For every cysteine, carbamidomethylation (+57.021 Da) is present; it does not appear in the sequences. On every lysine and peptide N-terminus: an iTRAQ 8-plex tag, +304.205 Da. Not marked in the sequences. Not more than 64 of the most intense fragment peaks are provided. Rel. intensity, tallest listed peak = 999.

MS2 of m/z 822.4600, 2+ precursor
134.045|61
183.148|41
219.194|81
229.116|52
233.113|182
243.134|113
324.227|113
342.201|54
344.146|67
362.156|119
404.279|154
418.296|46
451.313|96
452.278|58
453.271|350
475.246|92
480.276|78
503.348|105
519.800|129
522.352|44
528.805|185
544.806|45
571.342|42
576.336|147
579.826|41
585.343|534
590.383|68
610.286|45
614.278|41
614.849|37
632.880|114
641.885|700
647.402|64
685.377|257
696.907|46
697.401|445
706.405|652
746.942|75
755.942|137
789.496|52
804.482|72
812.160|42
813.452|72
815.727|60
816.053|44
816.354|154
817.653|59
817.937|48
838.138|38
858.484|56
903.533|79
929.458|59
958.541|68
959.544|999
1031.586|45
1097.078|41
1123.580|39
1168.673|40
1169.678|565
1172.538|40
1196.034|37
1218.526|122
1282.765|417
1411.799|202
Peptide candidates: {"VVSGPGGTPIIEVD": 0.99}
Modified residues: only the fixed ones
Molecular formula: C66[13C]7H122N17[15N]O24
Precursor mass error: -1.8 ppm
Share of listed intensity explained: 44%
Bond coverage: 10 of 13
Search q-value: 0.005
Taxon: Phaeodactylum tricornutum
Observed mass: 1642.905 Da
Specificity: one end was not made by the enzyme
Residues whose order the peaks leave open: P5-G7, P9-I10
Annotation: 134.045: y_1 | 233.113: y_2 | 324.227: int. PII | 342.201: int. IEV | 344.146: y_3-H2O | 362.156: y_3 | 404.279: b_1 | 453.271: int. PIIE | 475.246: y_4 | 503.348: b_2 | 590.383: b_3 | 647.402: b_4 | 685.377: y_6 | 813.452: prec-H2O++ | 858.484: b_7 | 959.544: b_8 | 1169.678: b_10 | 1282.765: b_11 | 1411.799: b_12

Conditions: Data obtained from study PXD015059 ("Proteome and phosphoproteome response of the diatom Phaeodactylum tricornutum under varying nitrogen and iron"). organism=Phaeodactylum tricornutum. Sample details: material: cells. Protein digestion was performed with trypsin. Source instrument: LTQ Orbitrap Velos.